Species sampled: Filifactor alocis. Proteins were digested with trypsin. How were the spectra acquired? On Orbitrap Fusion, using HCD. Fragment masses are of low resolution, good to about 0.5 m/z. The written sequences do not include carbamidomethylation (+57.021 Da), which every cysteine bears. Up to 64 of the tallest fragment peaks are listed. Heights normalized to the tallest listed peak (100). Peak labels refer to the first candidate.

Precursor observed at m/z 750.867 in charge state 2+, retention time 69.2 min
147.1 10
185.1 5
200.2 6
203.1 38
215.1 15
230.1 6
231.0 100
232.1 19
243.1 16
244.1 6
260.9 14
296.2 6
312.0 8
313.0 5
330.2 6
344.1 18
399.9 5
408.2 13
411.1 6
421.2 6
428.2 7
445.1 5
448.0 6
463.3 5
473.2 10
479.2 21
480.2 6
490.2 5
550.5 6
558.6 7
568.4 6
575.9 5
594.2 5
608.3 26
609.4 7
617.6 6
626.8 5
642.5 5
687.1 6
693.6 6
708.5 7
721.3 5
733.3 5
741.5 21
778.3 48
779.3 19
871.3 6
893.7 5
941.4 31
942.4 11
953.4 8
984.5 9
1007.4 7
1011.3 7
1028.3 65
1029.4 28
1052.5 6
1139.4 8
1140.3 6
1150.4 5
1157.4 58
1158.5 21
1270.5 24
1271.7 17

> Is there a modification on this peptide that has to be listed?
None to report.

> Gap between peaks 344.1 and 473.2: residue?
The interval measures 129.1 and matches glutamate (E), residue mass 129.0.

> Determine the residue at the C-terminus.
K, that is, lysine.

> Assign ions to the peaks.
147.1 (y1), 260.9 (y2), 408.2 (y3), 479.2 (y4), 608.3 (y5), 721.3 (y6), 778.3 (y7), 941.4 (y8), 1028.3 (y9), 1157.4 (y10), 1270.5 (y11), 231.0 (b2), 344.1 (b3), 473.2 (b4), 243.1 (y2-H2O), 1011.3 (y9-NH3), 1139.4 (y10-H2O), 626.8 (y11-H2O²⁺), 203.1 (a2), 445.1 (a4), 480.2 (y4+i), 609.4 (y5+i), 779.3 (y7+i), 942.4 (y8+i), 1029.4 (y9+i), 1158.5 (y10+i), 1271.7 (y11+i)

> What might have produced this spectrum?
TEIESYGIEAFNK (0.99)